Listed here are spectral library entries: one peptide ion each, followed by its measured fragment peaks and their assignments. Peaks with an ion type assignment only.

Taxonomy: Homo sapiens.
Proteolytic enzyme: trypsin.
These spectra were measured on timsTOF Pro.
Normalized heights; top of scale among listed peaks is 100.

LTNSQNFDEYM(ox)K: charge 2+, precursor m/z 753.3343
294.1488 15 y2
311.1711 13 b3-H2O
388.2190 13 a4
393.2135 12 y3-CH4SO
416.2184 7 b4
444.1859 10 NSQN internal
457.2138 27 y3
522.2532 12 y4-CH4SO
526.2563 13 b5-H2O
586.2519 30 y4
589.2476 10 y9 2+
637.2804 15 y5-CH4SO
658.3123 20 b6
687.7788 11 y11-H2O 2+
688.2716 12 y11-NH3 2+
696.7906 33 y11 2+
701.2805 75 y5
721.3295 8 p-CH4SO 2+
805.3843 12 b7
848.3438 58 y6
962.3928 100 y7
1049.4546 9 b9
1073.4198 14 y8-NH3
1090.4514 58 y8
1177.4816 59 y9
1227.5302 16 y10-CH4SO
1274.5000 30 y10-NH3
1291.5232 92 y10
1392.5834 19 y11
Estimated confidence: 99%

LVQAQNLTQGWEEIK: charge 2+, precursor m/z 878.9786
341.2220 18 b3
412.2565 28 b4
518.2834 24 y4
540.3163 23 b5
654.3546 22 b6
704.3566 25 y5
761.3851 52 y6
767.4376 53 b7
990.4821 100 y8
996.5471 14 b9
1217.6095 95 y10
1345.6794 19 y11
1544.7775 70 y13
Estimated confidence: 99%